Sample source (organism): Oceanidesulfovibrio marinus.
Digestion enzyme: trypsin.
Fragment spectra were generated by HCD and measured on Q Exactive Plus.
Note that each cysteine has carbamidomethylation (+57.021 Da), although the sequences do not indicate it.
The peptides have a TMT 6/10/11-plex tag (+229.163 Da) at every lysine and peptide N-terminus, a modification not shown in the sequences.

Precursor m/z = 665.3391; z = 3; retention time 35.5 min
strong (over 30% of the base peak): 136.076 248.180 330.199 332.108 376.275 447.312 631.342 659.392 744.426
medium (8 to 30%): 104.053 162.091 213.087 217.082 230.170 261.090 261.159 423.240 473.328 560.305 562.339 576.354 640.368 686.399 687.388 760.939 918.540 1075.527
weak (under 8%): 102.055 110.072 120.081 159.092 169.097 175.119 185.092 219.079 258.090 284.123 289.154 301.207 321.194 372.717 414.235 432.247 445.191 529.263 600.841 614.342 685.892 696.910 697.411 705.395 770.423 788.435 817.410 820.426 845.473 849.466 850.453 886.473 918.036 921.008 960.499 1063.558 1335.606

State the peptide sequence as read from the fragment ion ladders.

The precursor ion at m/z 665.3391 carries charge 3+, so its neutral mass is 1992.995 Da.

y series, read from the C-terminus, starting from water plus a proton (19.018):
y1 376.275: +357.257 = K(+229.16)
y2 447.312: +71.037 = A
y3 562.339: +115.027 = D
y4 659.392: +97.053 = P
y5 788.435: +129.043 = E
From the final y ion to the whole peptide (MH+): 1205.57 = residues not identified by this step

Reading from the N-terminal end, the b series starts at a proton (1.007):
b1 301.207: +300.200 = A with the terminal +229.16
b2 432.247: +131.040 = M
b 560.305: +128.058 = perhaps Q, or A + G (order unknown)
b 631.342: +71.037 = A
b 744.426: +113.084 = L/I
b 845.473: +101.047 = T
b 960.499: +115.026 = D
b 1075.527: +115.028 = D
b 1335.606: +260.079 = perhaps E + M (order unknown)

Across the two ladders, b 1075.527 to the complement of y 788.435: 131.05 = M

Combined: AM{128.058}ALTDDMEPDAK. These steps give only the mass of each gap. Mass does not tell L from I, so L stands for either.

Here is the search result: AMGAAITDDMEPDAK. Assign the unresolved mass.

128.058 = GA (calculated 128.059)
Peptide mass: 1992.990 Da (calculated).

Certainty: 0.99
Identified fragments:
y_4	659.392
y_2	447.312
b_5	631.342
y_4++	330.199
y_1	376.275
b_6	744.426
TDD internal	332.108
b_9	1075.527
intact tag	230.170
y_3	562.339
immonium M	104.053
b_4	560.305
PD internal	213.087
ME internal	261.090
TD internal	217.082
b_11	1335.606
PDA internal	284.123
y_5	788.435
PD-CO internal	185.092
immonium E	102.055
b_1	301.207
b_7	845.473
b_8	960.499
b_2-H2O	414.235
y_5-H2O	770.423
y_4-H2O++	321.194
b_2	432.247
ITDD internal	445.191